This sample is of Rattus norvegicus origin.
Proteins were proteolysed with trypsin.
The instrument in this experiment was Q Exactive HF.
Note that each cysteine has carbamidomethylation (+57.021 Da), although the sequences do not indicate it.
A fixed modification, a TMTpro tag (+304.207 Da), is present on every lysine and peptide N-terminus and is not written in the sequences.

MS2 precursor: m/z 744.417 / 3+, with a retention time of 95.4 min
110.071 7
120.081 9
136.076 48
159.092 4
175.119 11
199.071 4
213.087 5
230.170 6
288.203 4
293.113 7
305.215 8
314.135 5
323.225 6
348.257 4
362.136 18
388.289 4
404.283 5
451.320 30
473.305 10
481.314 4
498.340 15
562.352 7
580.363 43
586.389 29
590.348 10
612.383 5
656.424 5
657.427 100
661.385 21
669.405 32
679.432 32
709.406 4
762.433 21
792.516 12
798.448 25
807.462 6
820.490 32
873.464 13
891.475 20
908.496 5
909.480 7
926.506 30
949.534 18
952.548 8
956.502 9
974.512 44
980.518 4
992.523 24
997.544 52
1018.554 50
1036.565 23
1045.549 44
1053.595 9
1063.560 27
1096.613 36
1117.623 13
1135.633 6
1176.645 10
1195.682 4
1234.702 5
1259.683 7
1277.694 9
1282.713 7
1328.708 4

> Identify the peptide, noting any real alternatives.
PALAYESVVAQEGNPILR 99%

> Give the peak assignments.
{"175.12": "y1+", "288.20": "y2+", "498.34": "y4+", "612.38": "y5+", "669.41": "y6+", "798.45": "y7+", "926.51": "y8+", "997.54": "y9+", "1096.61": "y10+", "1195.68": "y11+", "1282.71": "y12+", "473.31": "b2+", "586.39": "b3+", "657.43": "b4+", "820.49": "b5+", "949.53": "b6+", "1036.57": "b7+", "1135.63": "b8+", "1234.70": "b9+", "481.31": "y4-NH3+", "908.50": "y8-H2O+", "909.48": "y8-NH3+", "980.52": "y9-NH3+", "1018.55": "b7-H2O+", "1117.62": "b8-H2O+", "293.11": "internal YE", "136.08": "immonium Y", "305.22": "whole tag"}